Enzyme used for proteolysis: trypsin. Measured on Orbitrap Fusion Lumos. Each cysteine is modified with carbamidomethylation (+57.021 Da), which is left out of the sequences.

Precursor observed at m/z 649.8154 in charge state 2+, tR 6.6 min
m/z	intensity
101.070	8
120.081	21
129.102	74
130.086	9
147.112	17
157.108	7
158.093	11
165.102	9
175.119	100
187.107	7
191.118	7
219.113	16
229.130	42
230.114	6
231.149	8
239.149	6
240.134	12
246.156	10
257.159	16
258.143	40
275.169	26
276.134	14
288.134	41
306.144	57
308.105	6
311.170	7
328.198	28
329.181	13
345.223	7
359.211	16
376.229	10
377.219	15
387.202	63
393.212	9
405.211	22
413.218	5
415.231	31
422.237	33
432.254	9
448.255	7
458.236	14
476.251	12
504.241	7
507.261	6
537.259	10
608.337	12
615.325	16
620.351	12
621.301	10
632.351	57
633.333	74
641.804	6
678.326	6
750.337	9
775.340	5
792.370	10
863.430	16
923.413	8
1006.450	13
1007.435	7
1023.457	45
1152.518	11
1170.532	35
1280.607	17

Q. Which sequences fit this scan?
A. KFCLENMTQK
Est. probability: 99%
Alternatives: n/a

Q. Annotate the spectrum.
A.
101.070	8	immonium Q
120.081	21	immonium F
129.102	74	y1-H2O
130.086	9	y1-NH3
147.112	17	y1
157.108	7	unknown
158.093	11	unknown
165.102	9	unknown
175.119	100	unknown
187.107	7	unknown
191.118	7	unknown
219.113	16	unknown
229.130	42	unknown
230.114	6	unknown
231.149	8	unknown
239.149	6	unknown
240.134	12	unknown
246.156	10	unknown
257.159	16	y2-H2O
258.143	40	y2-NH3
275.169	26	y2
276.134	14	unknown
288.134	41	unknown
306.144	57	unknown
308.105	6	unknown
311.170	7	unknown
328.198	28	unknown
329.181	13	unknown
345.223	7	unknown
359.211	16	unknown
376.229	10	unknown
377.219	15	unknown
387.202	63	unknown
393.212	9	unknown
405.211	22	unknown
413.218	5	unknown
415.231	31	unknown
422.237	33	unknown
432.254	9	unknown
448.255	7	unknown
458.236	14	unknown
476.251	12	unknown
504.241	7	unknown
507.261	6	y4
537.259	10	unknown
608.337	12	unknown
615.325	16	unknown
620.351	12	unknown
621.301	10	y5
632.351	57	unknown
633.333	74	unknown
641.804	6	unknown
678.326	6	b5
750.337	9	y6
775.340	5	b6-NH3
792.370	10	b6
863.430	16	y7
923.413	8	b7
1006.450	13	b8-H2O
1007.435	7	b8-NH3
1023.457	45	y8
1152.518	11	b9
1170.532	35	y9
1280.607	17	unknown